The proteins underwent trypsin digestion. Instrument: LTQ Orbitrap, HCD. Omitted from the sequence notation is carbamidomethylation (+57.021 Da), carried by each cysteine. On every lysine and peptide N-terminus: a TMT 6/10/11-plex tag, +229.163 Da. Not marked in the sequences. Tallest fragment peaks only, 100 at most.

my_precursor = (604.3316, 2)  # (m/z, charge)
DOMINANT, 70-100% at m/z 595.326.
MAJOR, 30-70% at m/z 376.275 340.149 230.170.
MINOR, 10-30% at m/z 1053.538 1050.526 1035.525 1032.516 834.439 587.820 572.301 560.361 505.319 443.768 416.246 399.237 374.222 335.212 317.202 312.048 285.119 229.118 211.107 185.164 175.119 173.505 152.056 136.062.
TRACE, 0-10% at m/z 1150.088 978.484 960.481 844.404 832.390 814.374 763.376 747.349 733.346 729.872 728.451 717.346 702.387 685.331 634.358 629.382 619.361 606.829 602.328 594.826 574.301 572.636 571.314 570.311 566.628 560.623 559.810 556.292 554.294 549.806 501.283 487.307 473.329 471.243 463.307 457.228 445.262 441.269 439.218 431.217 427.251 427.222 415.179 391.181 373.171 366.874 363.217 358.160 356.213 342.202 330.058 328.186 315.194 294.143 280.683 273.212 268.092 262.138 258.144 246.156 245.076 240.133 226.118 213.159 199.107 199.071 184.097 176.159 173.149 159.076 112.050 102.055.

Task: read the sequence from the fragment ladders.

Precursor m/z = 604.3316, charge = 2+, neutral mass = 1206.649 Da.

From a start of water plus a proton (19.018), the y ions read from the C-terminal end:
y1 376.275: +357.257 = K(+229.16)
y2 505.319: +129.044 = E
y3 634.358: +129.039 = E
y5 834.439: +200.081 = perhaps A + E (order unknown)
Mass difference, last y ion to MH+: 373.22 = perhaps G + S, after taking off the terminal +229.16 (order unknown)

Take a proton (1.007) as the start and read the b series from the N-terminus:
b2 374.222: +373.215 = perhaps G + S, after taking off the terminal +229.16 (order unknown)
b3 445.262: +71.040 = A
b4 574.301: +129.039 = E
b6 832.390: +258.089 = maybe E + E
MH+ minus water minus the last b ion: 357.26 = K(+229.16)

Combined: [373.215]AEEEK. These steps give only the mass of each gap.

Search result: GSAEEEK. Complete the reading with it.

373.215 = [TMT6plex]-GS (calculated 373.216)
Total: 1206.650 Da calculated, 1206.649 Da from the precursor.

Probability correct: 90%
Annotation: 102.055 is imm E, 230.170 is tag ion, 356.213 is b2-H2O, 374.222 is b2, 376.275 is y1, 427.251 is b3-H2O, 445.262 is b3, 487.307 is y2-H2O, 505.319 is y2, 556.292 is b4-H2O, 574.301 is b4, 595.326 is p-H2O++, 634.358 is y3, 685.331 is b5-H2O, 814.374 is b6-H2O, 832.390 is b6, 834.439 is y5